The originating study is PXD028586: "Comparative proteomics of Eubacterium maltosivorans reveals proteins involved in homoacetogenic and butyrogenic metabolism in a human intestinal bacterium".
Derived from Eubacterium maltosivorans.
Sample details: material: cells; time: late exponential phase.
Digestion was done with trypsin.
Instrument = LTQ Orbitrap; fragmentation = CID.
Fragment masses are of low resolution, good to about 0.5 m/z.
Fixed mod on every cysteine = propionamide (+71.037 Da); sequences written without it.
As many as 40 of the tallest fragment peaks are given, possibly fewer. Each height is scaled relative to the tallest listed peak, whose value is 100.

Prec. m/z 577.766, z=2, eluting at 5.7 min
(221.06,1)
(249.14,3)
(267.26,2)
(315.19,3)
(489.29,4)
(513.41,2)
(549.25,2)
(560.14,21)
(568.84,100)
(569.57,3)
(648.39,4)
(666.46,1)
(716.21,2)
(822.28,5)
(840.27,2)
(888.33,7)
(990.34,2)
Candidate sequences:
1. EHGDQVCPAK | very high
Modifications: only the fixed ones
Monoisotopic mass: 1153.5186 Da
From protein: Alkyl hydroperoxide reductase C (ahpC, A0A4P9CA12)
Protein positions: 161-170
Protein's organism: Eubacterium maltosivorans
Neutral mass: 1153.517 Da
Fragment ions: b2-H2O (249.14), b2 (267.26), y3 (315.19), y4 (489.29), y9^2 (513.41), b5-H2O (549.25), precursor-H2O^2 (568.84), precursor-NH3^2 (569.57), b6-H2O (648.39), b7-H2O (822.28), b7 (840.27), y8 (888.33), b9-H2O (990.34)